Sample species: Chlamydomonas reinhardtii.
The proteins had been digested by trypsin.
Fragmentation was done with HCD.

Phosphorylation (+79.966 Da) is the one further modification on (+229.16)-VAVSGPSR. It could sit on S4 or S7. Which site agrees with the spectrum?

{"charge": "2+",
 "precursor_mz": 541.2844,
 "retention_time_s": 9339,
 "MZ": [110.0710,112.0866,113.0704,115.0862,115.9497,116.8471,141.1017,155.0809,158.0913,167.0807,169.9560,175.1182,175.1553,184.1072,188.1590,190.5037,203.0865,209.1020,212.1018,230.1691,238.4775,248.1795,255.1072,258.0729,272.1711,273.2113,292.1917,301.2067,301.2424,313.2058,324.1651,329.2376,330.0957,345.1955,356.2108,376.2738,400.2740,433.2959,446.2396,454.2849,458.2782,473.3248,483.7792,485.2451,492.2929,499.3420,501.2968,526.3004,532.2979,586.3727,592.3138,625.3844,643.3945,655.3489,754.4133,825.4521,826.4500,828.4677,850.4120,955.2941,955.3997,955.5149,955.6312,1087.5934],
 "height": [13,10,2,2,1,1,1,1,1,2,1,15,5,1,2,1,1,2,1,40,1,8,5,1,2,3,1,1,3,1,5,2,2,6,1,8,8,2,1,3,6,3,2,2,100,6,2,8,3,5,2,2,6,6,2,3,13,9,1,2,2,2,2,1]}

Putting the modification on S7 matches b4 at 586.3727 and b5 at 643.3945; putting it on S4 does not. The modification resides on S7; written in full, (+229.16)-VAVSGPS(+79.97)R.

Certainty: 0.99
Ion assignments: 112.0866 (immonium R-NH3), 155.0809 (int. GP), 158.0913 (y1-NH3), 175.1182 (y1), 230.1691 (intact tag), 301.2424 (a1), 329.2376 (b1), 400.2740 (b2), 485.2451 (y5-H3PO4), 492.2929 (p-H3PO4++), 499.3420 (b3), 586.3727 (b4), 625.3844 (b5-H2O), 643.3945 (b5), 655.3489 (y7-H3PO4)